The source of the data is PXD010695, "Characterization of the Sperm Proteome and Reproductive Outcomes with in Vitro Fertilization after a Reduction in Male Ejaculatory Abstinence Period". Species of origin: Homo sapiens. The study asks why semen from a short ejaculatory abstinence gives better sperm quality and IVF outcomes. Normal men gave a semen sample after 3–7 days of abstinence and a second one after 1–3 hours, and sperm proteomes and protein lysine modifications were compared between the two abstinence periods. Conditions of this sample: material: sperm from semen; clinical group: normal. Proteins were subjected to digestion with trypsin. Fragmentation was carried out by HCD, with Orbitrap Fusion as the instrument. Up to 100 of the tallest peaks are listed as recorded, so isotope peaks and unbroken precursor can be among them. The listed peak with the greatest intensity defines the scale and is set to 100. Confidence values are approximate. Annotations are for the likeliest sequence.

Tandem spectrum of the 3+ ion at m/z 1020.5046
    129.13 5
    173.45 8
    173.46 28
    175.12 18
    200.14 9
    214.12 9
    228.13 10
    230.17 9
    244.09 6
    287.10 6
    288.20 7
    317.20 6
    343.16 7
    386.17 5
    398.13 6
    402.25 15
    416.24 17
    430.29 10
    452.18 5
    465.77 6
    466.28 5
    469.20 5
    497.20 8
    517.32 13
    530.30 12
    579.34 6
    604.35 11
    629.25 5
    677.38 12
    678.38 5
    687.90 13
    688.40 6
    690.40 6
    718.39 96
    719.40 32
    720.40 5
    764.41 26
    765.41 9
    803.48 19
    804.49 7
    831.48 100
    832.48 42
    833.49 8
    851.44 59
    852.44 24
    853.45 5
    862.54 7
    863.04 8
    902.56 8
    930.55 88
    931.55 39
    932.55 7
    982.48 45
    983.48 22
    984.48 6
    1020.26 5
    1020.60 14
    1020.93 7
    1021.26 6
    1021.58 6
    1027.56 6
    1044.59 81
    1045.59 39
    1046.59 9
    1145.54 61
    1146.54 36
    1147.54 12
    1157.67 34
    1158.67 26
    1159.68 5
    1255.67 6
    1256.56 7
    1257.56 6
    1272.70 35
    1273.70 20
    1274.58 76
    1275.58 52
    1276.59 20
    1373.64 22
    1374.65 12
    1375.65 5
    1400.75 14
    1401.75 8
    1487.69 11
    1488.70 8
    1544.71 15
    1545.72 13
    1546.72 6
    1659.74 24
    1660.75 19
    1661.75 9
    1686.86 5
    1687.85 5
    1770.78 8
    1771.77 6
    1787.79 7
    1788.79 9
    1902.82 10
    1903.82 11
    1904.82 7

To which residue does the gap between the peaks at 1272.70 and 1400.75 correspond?
The gap equals 128.05 and corresponds to glutamine (Q), which has a residue mass of 128.06.

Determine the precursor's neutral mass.
Computed: 3058.492 Da. Method: (m/z − 1.00728) × 3.

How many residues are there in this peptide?
25 residues.

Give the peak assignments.
175.12 (y_1), 288.20 (y_2), 402.25 (y_3), 530.30 (y_4), 677.38 (y_5), 764.41 (y_6), 851.44 (y_7), 982.48 (y_8), 1145.54 (y_9), 1274.58 (y_10), 1373.64 (y_11), 1487.69 (y_12), 1544.71 (y_13), 1659.74 (y_14), 1787.79 (y_15), 1902.82 (y_16), 317.20 (b_1), 430.29 (b_2), 517.32 (b_3), 604.35 (b_4), 718.39 (b_5), 831.48 (b_6), 930.55 (b_7), 1044.59 (b_8), 1157.67 (b_9), 1272.70 (b_10), 1400.75 (b_11), 1686.86 (b_14), 1770.78 (y_15-NH3), 1027.56 (b_8-NH3), 1255.67 (b_10-NH3), 690.40 (a_5), 803.48 (a_6), 902.56 (a_7), 200.14 (internal NL-CO), 214.12 (internal VN), 228.13 (internal NL), 244.09 (internal DQ), 287.10 (internal N(deam)GN), 343.16 (internal NID), 386.17 (internal N(deam)GNV), 230.17 (tag ion), 129.13 (reporter), 678.38 (y_5 iso1), 719.40 (b_5 iso1), 720.40 (b_5 iso2), 765.41 (y_6 iso1), 804.49 (a_6 iso1), 832.48 (b_6 iso1), 833.49 (b_6 iso2), 852.44 (y_7 iso1), 853.45 (y_7 iso2), 931.55 (b_7 iso1), 932.55 (b_7 iso2), 983.48 (y_8 iso1), 984.48 (y_8 iso2), 1045.59 (b_8 iso1), 1046.59 (b_8 iso2), 1146.54 (y_9 iso1), 1147.54 (y_9 iso2), 1158.67 (b_9 iso1), 1159.68 (b_9 iso2), 1273.70 (b_10 iso1), 1275.58 (y_10 iso1), 1276.59 (y_10 iso2), 1374.65 (y_11 iso1), 1375.65 (y_11 iso2), 1401.75 (b_11 iso1), 1488.70 (y_12 iso1), 1545.72 (y_13 iso1), 1546.72 (y_13 iso2), 1660.75 (y_14 iso1), 1661.75 (y_14 iso2), 1687.85 (b_14 iso1), 1771.77 (y_15-NH3 iso1), 1788.79 (y_15 iso1), 1903.82 (y_16 iso1), 1904.82 (y_16 iso2)

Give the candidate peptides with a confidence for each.
(tmt)-SLSSNLVNIDQN(deam)GNVEYMSSFQNIR (confident, 99%)

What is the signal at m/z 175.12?
At m/z 175.12: y_1, corresponding to the last residue (R), charge 1+.